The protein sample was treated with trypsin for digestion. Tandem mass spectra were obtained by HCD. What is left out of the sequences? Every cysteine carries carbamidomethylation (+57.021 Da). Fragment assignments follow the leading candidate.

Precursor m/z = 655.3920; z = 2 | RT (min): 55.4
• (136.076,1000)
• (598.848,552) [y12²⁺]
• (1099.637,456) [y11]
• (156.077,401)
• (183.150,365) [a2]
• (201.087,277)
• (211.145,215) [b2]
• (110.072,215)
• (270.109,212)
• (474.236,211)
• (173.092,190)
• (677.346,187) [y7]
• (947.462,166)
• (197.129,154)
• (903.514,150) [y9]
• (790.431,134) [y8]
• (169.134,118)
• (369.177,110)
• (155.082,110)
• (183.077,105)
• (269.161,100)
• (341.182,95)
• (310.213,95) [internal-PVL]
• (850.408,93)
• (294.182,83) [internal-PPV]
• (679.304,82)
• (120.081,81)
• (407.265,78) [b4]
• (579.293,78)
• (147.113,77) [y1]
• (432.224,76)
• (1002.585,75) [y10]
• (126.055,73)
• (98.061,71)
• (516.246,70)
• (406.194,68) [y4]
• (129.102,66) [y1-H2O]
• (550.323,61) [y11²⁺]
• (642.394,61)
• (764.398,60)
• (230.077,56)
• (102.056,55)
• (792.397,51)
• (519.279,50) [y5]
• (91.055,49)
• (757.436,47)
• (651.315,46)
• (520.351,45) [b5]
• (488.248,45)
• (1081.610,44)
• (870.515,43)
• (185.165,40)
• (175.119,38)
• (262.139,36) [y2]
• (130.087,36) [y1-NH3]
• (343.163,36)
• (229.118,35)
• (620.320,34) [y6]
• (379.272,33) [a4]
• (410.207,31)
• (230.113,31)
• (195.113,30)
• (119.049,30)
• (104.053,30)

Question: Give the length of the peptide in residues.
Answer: It has 13 residues.

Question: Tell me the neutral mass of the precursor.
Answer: 1308.769 Da, the result of (m/z minus 1.00728) times 2.

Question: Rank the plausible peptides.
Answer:
#1 LPPVLLGTLGSDK 99%

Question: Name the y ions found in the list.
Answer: y1, y2, y4, y5, y6, y7, y8, y9, y10, y11 and y12.

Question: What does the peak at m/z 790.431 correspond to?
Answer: The identity of the m/z 790.431 peak is y8: the last 8 residues (LGTLGSDK), charge 1+.

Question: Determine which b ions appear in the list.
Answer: b2, b4 and b5.

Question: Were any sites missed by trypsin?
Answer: None were missed.